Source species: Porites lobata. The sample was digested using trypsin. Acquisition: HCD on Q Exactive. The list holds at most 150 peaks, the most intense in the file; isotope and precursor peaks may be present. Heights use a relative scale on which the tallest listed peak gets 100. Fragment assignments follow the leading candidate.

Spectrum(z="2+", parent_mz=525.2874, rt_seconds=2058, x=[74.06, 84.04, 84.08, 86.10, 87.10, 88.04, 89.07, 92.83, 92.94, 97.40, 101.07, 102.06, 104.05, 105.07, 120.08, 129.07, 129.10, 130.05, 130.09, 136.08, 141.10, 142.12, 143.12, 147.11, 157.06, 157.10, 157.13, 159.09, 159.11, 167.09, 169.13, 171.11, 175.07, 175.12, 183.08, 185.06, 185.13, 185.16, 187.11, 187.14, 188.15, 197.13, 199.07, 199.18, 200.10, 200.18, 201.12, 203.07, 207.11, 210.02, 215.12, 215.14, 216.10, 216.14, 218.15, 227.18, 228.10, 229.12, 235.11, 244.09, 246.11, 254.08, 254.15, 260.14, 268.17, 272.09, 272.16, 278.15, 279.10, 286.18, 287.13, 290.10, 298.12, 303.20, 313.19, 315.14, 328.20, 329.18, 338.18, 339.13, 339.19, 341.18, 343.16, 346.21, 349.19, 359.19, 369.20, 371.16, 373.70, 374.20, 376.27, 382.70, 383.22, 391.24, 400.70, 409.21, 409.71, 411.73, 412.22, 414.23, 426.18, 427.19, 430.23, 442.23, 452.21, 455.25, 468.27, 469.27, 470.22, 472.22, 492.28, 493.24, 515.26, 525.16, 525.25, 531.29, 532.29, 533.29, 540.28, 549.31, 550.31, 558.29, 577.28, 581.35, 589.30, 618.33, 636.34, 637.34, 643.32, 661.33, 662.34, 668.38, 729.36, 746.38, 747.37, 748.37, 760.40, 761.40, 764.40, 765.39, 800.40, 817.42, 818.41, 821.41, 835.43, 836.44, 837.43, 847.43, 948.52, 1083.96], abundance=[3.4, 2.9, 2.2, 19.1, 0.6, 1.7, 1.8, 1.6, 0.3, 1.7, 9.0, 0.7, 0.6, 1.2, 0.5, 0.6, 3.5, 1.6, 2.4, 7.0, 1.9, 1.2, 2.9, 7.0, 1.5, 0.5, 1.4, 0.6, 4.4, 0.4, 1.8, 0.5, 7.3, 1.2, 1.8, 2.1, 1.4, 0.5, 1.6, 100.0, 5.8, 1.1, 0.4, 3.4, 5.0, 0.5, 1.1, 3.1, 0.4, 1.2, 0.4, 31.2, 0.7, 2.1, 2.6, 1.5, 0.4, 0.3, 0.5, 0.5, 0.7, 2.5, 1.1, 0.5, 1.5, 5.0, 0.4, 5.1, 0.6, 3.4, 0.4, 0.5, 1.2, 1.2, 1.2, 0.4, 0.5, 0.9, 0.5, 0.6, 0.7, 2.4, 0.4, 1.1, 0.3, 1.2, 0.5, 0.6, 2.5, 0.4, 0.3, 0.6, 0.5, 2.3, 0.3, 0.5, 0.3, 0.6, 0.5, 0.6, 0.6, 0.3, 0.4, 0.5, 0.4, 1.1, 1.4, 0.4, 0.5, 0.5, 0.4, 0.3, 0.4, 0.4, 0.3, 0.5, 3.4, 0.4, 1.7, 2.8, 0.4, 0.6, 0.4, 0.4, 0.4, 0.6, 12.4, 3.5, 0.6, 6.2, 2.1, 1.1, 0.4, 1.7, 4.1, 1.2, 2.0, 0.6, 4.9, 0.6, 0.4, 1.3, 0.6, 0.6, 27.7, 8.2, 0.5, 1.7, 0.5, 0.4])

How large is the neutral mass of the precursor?
From (m/z − 1.00728) × 2 we get 1048.560 Da.

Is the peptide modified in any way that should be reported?
No, nothing to report.

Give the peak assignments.
147.11 (y1 +K), 278.15 (y2 +M), 391.24 (y3 +I), 492.28 (y4 +T), 549.31 (y5 +G), 636.34 (y6 +S), 764.40 (y7 +Q), 382.70 (y7++), 835.43 (y8 +A), 948.52 (y9 +L), 215.14 (b2 +TL), 286.18 (b3 +A), 414.23 (b4 +Q), 558.29 (b6 +SG), 129.10 (y1-H2O), 130.09 (y1-NH3), 260.14 (y2-H2O), 531.29 (y5-H2O), 618.33 (y6-H2O), 746.38 (y7-H2O), 747.37 (y7-NH3), 373.70 (y7-H2O++), 817.42 (y8-H2O), 818.41 (y8-NH3), 409.21 (y8-H2O++), 409.71 (y8-NH3++), 197.13 (b2-H2O), 268.17 (b3-H2O), 540.28 (b6-H2O), 74.06 (a1), 187.14 (a2), 157.13 (int. LA-CO), 185.13 (int. LA), 200.10 (int. AQ), 216.10 (int. QS), 228.10 (int. SGT-H2O), 246.11 (int. SGT), 254.15 (int. GTI-H2O), 272.16 (int. GTI), 287.13 (int. AQS), 313.19 (int. LAQ), 359.19 (int. SGTI), 84.04 (Imm-Q-NH3), 84.08 (Imm-K-NH3), 86.10 (Imm-L/I), 101.07 (Imm-Q), 104.05 (Imm-M), 87.10 (Imm-L/I M+1), 188.15 (a2 M+1), 216.14 (b2 M+1), 374.20 (y7-H2O++ M+1), 550.31 (y5 M+1), 637.34 (y6 M+1), 748.37 (y7-NH3 M+1), 765.39 (y7 M+1), 836.44 (y8 M+1)

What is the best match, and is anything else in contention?
TLAQSGTIMK
Chance of being right: 99%

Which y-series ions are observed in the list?
y1, y2, y3, y4, y5, y6, y7, y8 and y9.

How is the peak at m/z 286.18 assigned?
Identity of m/z 286.18: b3 - the first 3 residues (TLA), charge 1+.

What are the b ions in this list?
b2, b3, b4 and b6.

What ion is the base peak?
The ion observed at m/z 187.14 is a2. It represents the first 2 residues (TL), charge 1+, minus CO.